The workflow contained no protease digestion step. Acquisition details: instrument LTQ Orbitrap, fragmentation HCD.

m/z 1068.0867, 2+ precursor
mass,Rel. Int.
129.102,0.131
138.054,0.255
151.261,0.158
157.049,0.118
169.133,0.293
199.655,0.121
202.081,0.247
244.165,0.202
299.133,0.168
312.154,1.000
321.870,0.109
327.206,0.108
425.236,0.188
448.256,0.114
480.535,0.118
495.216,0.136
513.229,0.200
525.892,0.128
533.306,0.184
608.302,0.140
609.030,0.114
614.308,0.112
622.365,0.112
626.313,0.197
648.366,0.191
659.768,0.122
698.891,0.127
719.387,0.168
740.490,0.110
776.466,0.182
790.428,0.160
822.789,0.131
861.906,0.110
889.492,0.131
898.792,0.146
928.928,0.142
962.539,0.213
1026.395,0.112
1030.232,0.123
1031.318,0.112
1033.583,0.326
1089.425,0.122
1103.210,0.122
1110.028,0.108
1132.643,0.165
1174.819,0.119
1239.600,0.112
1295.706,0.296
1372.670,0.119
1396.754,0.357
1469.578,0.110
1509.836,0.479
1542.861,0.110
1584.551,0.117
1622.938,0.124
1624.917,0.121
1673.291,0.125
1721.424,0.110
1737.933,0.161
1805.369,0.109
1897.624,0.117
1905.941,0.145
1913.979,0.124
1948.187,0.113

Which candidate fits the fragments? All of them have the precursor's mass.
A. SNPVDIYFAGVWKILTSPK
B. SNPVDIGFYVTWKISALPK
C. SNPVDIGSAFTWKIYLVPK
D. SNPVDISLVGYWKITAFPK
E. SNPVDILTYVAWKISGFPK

E: SNPVDILTYVAWKISGFPK.

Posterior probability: 90%
Peak labels: y2 = 244.17, y4 = 448.26, y6 = 648.37, y7 = 776.47, y8 = 962.54, y9 = 1033.58, y10 = 1132.64, y11 = 1295.71, y12 = 1396.75, y12^2 = 698.89, y13 = 1509.84, y14 = 1622.94, y15 = 1737.93, b2 = 202.08, b3 = 299.13, b5 = 513.23, b6 = 626.31, y1-H2O = 129.10, b5-H2O = 495.22, b6-H2O = 608.30, internal PVD = 312.15, internal PVDI = 425.24